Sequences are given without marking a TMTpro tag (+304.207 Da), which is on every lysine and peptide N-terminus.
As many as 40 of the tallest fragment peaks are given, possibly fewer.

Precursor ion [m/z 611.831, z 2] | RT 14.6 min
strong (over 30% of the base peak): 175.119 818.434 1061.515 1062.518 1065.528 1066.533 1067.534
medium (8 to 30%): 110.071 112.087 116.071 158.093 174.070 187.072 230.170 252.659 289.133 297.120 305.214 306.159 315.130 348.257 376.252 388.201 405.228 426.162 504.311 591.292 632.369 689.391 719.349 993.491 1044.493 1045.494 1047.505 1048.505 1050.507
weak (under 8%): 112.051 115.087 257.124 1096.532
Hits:
  AQQGEVMR (0.99)
Molecular formula: C44[13C]7H88N14[15N]2O16S | Theoretical neutral mass: 1221.6460 Da | Explained intensity: 38% | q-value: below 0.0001 | Source protein: Exportin-5 (XPO5, Q9HAV4)
Peak identities:
112.087 Imm-R-NH3
158.093 y1-NH3
175.119 y1
289.133 y2-NH3
297.120 int. QGE-H2O
305.214 intact tag
306.159 y2
315.130 int. QGE
348.257 a1
376.252 b1
388.201 y3-NH3
405.228 y3
504.311 b2
591.292 y5
632.369 b3
689.391 b4
719.349 y6
818.434 b5

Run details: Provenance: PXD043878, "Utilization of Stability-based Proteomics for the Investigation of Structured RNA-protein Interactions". Sample organism: Homo sapiens. Sample conditions: strain: LNCaP; material: nuclear lysate. Cleaved with trypsin. Mass spectrometer: Orbitrap Exploris 480. Fragmentation method: HCD.